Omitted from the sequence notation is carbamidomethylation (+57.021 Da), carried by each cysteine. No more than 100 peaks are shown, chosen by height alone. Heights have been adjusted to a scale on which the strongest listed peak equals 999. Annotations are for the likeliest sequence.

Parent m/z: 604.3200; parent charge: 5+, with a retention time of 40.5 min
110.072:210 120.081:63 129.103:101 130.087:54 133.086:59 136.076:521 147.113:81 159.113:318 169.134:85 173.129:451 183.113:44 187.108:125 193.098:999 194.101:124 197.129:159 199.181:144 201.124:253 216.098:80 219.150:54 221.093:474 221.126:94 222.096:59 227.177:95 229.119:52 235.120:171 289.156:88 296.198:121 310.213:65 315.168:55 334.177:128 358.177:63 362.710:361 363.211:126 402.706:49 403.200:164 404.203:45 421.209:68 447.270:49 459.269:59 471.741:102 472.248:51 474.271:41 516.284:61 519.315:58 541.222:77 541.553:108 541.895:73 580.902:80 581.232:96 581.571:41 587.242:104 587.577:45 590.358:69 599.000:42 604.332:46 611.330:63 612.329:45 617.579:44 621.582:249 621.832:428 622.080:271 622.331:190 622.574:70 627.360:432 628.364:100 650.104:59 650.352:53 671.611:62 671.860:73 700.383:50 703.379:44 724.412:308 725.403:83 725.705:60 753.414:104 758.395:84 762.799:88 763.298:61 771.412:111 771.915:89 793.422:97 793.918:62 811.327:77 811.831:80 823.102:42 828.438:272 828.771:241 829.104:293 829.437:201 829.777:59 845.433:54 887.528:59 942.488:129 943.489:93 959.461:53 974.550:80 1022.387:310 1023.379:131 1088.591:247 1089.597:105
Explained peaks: 193.10 -> a2; 136.08 -> immonium Y; 221.09 -> b2; 110.07 -> immonium H; 403.20 -> b4-H2O; 942.49 -> y8; 334.18 -> b3; 194.10 -> a2 iso1; 471.74 -> y8^2+; 129.10 -> y1-H2O; 943.49 -> y8 iso1; 758.40 -> y6; 147.11 -> y1; 421.21 -> b4; 310.21 -> internal IPV; 120.08 -> immonium F; 611.33 -> y5; 516.28 -> b5-H2O; 725.71 -> y19^3+; 222.10 -> b2 iso1; 130.09 -> y1-NH3; 845.43 -> y7; 404.20 -> b4-H2O iso1; 612.33 -> y5 iso1; 474.27 -> y4
Candidate: GYISIPVIHEQN[Deamidated]VTRPAAQPSFHQAQK, probability 30%; GYISIPVIHEQ[Deamidated]NVTRPAAQPSFHQAQK, probability 20%; GYISIPVIHEQNVTRPAAQPSFHQAQK selected as M+1, probability 20%; GYISIPVIHEQNVTRPAAQ[Deamidated]PSFHQAQK, probability 20%

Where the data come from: Taxonomy: Homo sapiens. The protease here was trypsin. Fragmentation by HCD.